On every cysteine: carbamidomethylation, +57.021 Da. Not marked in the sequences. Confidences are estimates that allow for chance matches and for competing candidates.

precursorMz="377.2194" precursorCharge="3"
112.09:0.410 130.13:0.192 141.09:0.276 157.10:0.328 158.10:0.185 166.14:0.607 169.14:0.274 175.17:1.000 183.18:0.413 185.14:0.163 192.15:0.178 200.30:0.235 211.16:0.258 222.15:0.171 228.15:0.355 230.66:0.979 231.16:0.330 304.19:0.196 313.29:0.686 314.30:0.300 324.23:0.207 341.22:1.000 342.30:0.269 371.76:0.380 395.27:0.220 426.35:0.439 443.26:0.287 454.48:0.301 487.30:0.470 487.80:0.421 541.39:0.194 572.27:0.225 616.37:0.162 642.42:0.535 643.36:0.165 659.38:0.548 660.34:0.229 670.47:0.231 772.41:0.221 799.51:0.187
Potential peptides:
* RALLSEERR (99%)
Modified residues: none | Theoretical neutral mass: 1128.6364 Da | Error: +0.0 ppm | Matched intensity: 51% | Source protein: Uncharacterized protein (CHLRE_12g494750v5, A8JDN4) | Location: 56-64 | Measured neutral mass: 1128.636 Da
Ion assignments: {"157.10": "y1-18", "166.14": "y2^2", "175.17": "y1", "211.16": "b2-17", "228.15": "b2", "230.66": "y3^2", "313.29": "a3 or y2-18", "324.23": "b3-17", "341.22": "b3", "395.27": "y6^2", "454.48": "b4", "487.30": "y8^2", "541.39": "b5", "670.47": "b6", "772.41": "y6-17", "799.51": "b7"}

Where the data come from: Organism of origin: Chlamydomonas reinhardtii. Sample conditions: material: cells; genotype: expressing Venus-3xFLAG-tagged chloroplast protein; treatment: anti-FLAG affinity purification; medium: TP medium, air bubbling, 150 umol photons m-2 s-1 light; extract: FLAG pull-down eluate, in-gel tryptic digest. Enzymatic digestion was performed using trypsin. Acquisition was done on Orbitrap Fusion Lumos. Fragment tolerance: 0.5 m/z.